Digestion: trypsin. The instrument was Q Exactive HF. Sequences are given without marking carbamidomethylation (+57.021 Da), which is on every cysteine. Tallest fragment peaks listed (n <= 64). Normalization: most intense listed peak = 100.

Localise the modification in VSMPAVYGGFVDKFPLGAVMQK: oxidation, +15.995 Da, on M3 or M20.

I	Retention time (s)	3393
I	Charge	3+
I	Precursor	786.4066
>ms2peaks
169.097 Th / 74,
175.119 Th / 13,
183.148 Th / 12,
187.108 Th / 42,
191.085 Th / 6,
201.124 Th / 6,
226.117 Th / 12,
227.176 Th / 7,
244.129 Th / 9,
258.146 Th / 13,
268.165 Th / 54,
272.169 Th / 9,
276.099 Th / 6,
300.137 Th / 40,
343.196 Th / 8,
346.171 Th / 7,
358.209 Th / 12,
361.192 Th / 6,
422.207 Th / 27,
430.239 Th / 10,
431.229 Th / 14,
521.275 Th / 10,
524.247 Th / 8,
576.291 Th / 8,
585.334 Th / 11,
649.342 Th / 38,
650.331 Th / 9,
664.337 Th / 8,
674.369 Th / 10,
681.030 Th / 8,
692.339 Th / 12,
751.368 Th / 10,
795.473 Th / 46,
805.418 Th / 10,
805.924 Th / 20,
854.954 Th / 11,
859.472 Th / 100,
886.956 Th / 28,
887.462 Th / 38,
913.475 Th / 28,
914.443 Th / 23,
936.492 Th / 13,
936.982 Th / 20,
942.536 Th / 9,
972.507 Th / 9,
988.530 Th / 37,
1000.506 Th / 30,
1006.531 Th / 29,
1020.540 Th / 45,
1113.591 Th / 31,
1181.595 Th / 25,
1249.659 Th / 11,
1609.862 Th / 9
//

The modified site is M20, giving VSMPAVYGGFVDKFPLGAVM(+15.99)QK. There is a fit between y6 at 649.342, y8 at 859.472 and y19^2 at 1020.540 and M20, and none between y6 at 649.342, y8 at 859.472 and y19^2 at 1020.540 and M3.

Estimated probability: 99%
Assigned peaks:
b2-H2O 169.097
b2 187.108
internal DK 244.129
y2-NH3 258.146
internal PAV 268.165
internal M(+15.99)Q 276.099
b3-H2O 300.137
internal VDK 343.196
y3-CH4SO 358.209
y3 422.207
y8^2 430.239
internal PAVY 431.229
y4 521.275
y6-CH4SO 585.334
y6 649.342
y8-CH4SO 795.473
y15^2 805.418
y15^2 13C 805.924
b16^2 854.954
y8 859.472
y16^2 886.956
y16^2 13C 887.462
y17^2 936.492
y9-CH4SO 942.536
y19-CH4SO^2 988.530
y9 1006.531
y19^2 1020.540
y11 1249.659
y15 1609.862